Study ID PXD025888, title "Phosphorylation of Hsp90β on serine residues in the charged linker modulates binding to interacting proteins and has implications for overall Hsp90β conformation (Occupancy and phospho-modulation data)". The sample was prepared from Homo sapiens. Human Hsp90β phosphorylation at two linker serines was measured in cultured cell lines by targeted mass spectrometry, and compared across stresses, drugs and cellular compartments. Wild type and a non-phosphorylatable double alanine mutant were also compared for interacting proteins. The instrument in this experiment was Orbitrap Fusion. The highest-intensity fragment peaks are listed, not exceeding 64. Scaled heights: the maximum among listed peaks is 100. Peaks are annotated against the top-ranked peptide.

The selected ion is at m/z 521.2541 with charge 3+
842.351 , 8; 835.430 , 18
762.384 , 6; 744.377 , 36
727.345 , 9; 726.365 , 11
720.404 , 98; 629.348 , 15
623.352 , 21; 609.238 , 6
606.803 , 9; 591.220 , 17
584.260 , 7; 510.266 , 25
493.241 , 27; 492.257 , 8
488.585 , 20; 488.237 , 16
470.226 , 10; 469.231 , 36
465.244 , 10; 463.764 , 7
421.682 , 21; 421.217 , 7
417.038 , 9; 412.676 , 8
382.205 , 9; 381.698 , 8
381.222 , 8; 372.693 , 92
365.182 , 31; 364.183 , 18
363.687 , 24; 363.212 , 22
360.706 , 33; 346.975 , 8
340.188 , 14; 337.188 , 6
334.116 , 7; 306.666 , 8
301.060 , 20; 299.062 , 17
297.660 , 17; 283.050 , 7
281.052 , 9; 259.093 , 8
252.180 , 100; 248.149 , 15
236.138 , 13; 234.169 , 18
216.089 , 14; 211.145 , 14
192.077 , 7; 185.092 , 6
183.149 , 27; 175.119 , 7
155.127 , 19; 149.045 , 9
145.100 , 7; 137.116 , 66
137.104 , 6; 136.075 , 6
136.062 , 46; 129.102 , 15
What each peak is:
* 155.127 = y1
* 252.180 = y2
* 381.222 = y3
* 510.266 = y4
* 623.352 = y5
* 720.404 = y6
* 360.706 = y6^2
* 835.430 = y7
* 334.116 = b2
* 591.220 = b4
* 842.351 = b6
* 421.682 = b6^2
* 137.116 = y1-H2O
* 234.169 = y2-H2O
* 363.212 = y3-H2O
* 492.257 = y4-H2O
* 236.138 = b2-H3PO4
* 365.182 = b3-H3PO4
* 493.241 = b4-H3PO4
* 629.348 = b5-H3PO4
* 744.377 = b6-H3PO4
* 372.693 = b6-H3PO4^2
* 412.676 = b6-H2O^2
* 421.217 = b7-H3PO4^2
* 606.803 = b10-H3PO4^2
* 183.149 = int. PL-CO
* 211.145 = int. PL
* 259.093 = int. EE
* 340.188 = int. PLE
* 469.231 = int. PLEE
* 470.226 = int. PLEE M+1
Proposed peptide: R[+10.0083]S[+79.9663]EQK[+8.0142]DPLEEPK[+8.0142]
Assignment confidence: 0.99
Alternatives: n/a
Calculated monoisotopic mass: 1560.7395 Da | Precursor mass error: +0.6 ppm | Source protein: Ubiquitin carboxyl-terminal hydrolase 42 (USP42, Q9H9J4) | Location: 1180-1191 | Species: Homo sapiens